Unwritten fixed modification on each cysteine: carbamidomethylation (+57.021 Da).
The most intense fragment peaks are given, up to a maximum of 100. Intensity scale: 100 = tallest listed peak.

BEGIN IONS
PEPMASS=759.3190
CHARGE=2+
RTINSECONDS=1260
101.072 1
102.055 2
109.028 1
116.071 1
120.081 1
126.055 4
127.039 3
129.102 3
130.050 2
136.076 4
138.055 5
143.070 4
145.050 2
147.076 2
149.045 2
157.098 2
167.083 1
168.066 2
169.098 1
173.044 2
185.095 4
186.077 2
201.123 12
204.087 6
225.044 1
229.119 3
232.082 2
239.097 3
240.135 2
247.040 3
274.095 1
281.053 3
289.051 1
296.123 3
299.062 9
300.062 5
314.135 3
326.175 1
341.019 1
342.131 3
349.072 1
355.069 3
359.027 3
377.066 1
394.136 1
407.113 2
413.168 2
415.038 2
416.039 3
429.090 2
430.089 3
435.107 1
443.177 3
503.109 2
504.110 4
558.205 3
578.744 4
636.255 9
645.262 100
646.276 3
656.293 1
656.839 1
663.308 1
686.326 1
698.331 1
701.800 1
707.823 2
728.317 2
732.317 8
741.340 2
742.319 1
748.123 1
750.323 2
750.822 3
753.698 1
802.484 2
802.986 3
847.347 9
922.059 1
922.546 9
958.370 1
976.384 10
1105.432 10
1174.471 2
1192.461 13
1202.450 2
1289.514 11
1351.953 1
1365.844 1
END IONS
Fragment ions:
ion	m/z
y6	732.32
y7	847.35
y8	976.38
y9	1105.43
y10	1192.46
y11	1289.51
y11^2+	645.26
y12^2+	701.80
b2	229.12
b3	326.18
y8-H2O	958.37
y11-H2O^2+	636.26
a2	201.12
PSE-H2O internal	296.12
PSE internal	314.14
PSEE internal	443.18
PSEED internal	558.21
imm E	102.06
Possible identities: {"DLPSEEDSPREED": "99%"}
Mods: none; Monoisotopic mass: 1516.6165 Da; Precursor mass error: +4.6 ppm; Species: Homo sapiens; Observed mass: 1516.623 Da

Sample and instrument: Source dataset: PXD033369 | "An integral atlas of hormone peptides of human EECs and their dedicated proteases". Sampled organism(s): Homo sapiens. Lysates: urea lysis, methanol/chloroform peptide extraction; supernatants acidified. Reduction/alkylation, Oasis HLB SPE. Nano-LC C18 (Poroshell 50 cm), 95 min gradient, Orbitrap Exploris 480 DDA, stepped HCD. The sample: genotype: wild type. The peptides were not produced by a protease digestion step. Spectra were acquired on Orbitrap Exploris 480.